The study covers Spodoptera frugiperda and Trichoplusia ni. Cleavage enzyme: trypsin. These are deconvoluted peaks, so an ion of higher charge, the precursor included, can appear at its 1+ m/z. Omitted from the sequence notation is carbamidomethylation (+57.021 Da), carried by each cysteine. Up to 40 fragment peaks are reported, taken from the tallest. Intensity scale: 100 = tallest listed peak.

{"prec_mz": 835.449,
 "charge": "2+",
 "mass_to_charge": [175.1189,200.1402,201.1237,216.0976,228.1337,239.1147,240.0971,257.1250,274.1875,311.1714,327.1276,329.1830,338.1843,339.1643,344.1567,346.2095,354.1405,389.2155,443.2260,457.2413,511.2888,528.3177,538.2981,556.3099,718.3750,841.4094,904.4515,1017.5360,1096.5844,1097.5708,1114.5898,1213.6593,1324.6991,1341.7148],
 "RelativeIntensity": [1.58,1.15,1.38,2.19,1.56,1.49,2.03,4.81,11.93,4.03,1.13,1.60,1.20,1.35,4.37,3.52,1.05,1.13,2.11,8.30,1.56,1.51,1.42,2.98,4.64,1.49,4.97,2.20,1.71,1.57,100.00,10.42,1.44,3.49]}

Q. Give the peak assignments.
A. 175.1189 = y1; 274.1875 = y2; 389.2155 = y3; 718.3750 = y6; 904.4515 = y7; 1017.5360 = y8; 1114.5898 = y9; 1213.6593 = y10; 1341.7148 = y11; 201.1237 = b2; 329.1830 = b3; 457.2413 = b4; 556.3099 = b5; 1096.5844 = y9-18; 1097.5708 = y9-17; 1324.6991 = y11-17; 311.1714 = b3-18; 538.2981 = b5-18; 528.3177 = a5; 200.1402 = int(QV-28); 216.0976 = int(SQ); 228.1337 = int(QV); 257.1250 = int(QQ); 344.1567 = int(SQQ); 443.2260 = int(SQQV)

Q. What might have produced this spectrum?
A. LSQQVPLWSIEDVR
Match confidence: 0.99

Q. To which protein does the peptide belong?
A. ADP-ribosyl cyclase/cyclic ADP-ribose hydrolase (LOC118266873, A0A9R0E6C4, Spodoptera frugiperda), residues 1004 to 1017; it is shared, with other genes numbering 2.